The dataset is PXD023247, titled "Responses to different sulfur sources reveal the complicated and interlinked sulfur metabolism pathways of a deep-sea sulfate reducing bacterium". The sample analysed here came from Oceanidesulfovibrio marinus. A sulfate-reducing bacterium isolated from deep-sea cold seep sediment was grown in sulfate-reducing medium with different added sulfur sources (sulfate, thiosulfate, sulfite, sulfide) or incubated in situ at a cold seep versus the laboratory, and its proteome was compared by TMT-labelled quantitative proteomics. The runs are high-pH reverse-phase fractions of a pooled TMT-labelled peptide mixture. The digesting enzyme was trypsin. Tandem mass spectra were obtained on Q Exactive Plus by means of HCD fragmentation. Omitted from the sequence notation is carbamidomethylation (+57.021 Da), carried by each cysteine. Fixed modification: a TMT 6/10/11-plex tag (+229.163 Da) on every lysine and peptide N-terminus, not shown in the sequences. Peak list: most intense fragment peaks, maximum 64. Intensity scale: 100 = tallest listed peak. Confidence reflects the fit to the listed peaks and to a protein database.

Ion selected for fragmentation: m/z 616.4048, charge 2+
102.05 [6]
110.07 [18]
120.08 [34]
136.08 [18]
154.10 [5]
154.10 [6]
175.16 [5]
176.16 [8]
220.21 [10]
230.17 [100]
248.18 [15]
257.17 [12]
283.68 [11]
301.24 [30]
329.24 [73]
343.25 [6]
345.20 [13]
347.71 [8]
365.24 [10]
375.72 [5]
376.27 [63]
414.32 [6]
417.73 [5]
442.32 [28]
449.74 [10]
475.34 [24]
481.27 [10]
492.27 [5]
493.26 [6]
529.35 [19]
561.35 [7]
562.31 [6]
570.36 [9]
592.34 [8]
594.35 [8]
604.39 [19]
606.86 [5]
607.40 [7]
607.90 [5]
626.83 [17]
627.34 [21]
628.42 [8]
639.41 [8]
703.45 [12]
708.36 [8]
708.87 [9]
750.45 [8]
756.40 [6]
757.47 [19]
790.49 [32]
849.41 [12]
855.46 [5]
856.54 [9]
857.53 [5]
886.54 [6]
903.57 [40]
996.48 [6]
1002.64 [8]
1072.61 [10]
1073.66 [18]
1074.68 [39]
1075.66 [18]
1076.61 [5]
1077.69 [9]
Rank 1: VISVEVK
Probability correct: 0.99
Could also be: none found
Mods: only the fixed ones; Formula: C51[13C]8H104N10[15N]2O15; Bonds covered: 6 of 6; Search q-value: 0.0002; Source protein: Slipin family protein (DQK91_04150, A0A6P1ZNI5); Protein's organism: Oceanidesulfovibrio marinus
Interpreted peaks:
immonium E	102.05
intact tag	230.17
a1	301.24
b1	329.24
y1	376.27
a2	414.32
b2	442.32
y2	475.34
b3	529.35
y3	604.39
p-H2O²⁺	607.40
p-NH3²⁺	607.90
b4	628.42
y4	703.45
b5	757.47
y5	790.49
b6	856.54
y6-NH3	886.54
y6	903.57